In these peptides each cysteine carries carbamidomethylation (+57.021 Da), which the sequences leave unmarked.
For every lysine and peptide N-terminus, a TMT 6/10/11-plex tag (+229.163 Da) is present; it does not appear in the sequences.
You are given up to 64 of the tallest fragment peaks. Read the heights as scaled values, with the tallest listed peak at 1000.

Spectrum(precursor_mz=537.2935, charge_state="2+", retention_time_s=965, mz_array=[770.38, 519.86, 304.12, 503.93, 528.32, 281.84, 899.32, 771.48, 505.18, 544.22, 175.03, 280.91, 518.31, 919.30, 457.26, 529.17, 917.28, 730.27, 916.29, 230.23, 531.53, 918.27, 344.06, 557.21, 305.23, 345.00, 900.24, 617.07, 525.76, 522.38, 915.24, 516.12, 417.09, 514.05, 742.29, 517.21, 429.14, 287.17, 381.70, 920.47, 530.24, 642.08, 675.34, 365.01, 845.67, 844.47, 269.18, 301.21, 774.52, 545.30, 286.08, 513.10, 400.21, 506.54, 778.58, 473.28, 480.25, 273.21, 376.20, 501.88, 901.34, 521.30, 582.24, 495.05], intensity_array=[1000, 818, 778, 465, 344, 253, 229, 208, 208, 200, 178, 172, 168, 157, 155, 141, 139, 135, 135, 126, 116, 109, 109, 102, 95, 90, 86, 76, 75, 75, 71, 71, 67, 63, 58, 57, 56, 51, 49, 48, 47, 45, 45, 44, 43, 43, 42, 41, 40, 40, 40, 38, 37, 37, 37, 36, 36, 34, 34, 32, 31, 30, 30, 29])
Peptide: NISPEER (prob. 45%); else NLSPEER (prob. 45%)
Measured neutral mass: 1072.572 Da
Marked peaks under the best match: 175.03 (y1), 286.08 (y2-H2O), 304.12 (y2), 344.06 (b1), 429.14 (a2), 457.26 (b2), 513.10 (y4-NH3), 528.32 (prec-H2O 2+), 544.22 (b3), 545.30 (b3 13C), 730.27 (y6), 742.29 (a5), 770.38 (b5), 771.48 (b5 13C), 899.32 (b6), 900.24 (b6 13C)

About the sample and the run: Species in the dataset: Homo sapiens and Mus musculus. Sample details: material: hippocampus; tmt channels: Ubqln2 knockout and wild type littermates mixed; method: TMT10-plex SPS-MS3, Orbitrap Fusion; fraction: 7. Proteins were subjected to digestion with trypsin. The experiment used CID for fragmentation. Expect fragment mass errors of up to 0.5 m/z.